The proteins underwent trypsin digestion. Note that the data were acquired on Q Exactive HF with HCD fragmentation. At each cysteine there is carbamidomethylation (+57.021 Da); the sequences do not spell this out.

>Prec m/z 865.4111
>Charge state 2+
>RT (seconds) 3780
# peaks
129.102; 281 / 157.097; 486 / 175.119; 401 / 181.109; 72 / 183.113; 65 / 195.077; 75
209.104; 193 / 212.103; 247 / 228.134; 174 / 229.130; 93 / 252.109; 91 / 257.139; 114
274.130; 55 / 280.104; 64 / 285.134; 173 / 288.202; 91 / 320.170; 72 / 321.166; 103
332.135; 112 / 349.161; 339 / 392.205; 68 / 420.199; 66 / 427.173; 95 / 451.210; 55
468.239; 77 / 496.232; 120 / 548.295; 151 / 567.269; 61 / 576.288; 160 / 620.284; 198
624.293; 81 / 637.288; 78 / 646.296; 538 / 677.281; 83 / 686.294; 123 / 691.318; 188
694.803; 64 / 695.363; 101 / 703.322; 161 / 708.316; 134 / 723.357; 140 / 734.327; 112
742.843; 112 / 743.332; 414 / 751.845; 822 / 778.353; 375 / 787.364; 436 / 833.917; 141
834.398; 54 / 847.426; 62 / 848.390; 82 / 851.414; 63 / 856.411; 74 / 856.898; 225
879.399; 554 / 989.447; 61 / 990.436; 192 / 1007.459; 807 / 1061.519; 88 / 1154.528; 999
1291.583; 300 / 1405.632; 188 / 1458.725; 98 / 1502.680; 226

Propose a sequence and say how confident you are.
GVAPNHFQTSAGN[Deamidated]CLR [85%]

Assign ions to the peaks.
a2	129.10
b2	157.10
y1	175.12
int(PN)	212.10
b3	228.13
int(NH)	252.11
int(HF-CO)	257.14
int(HF)	285.13
y2	288.20
int(PNH)	349.16
int(APNH)	420.20
int(PNHF)	496.23
a6	548.30
b6	576.29
y5	620.28
int(PNHFQ)	624.29
y11-H2O++	637.29
y11++	646.30
y6	691.32
y12-NH3++	694.80
a7	695.36
y12++	703.32
b7	723.36
y13-H2O++	742.84
y13-NH3++	743.33
y13++	751.85
y7	778.35
y14++	787.36
b8-NH3	834.40
b8	851.41
p-H2O++	856.41
p-NH3++	856.90
y8	879.40
y9-H2O	989.45
y9-NH3	990.44
y9	1007.46
y10	1154.53
y11	1291.58
y12	1405.63
y13	1502.68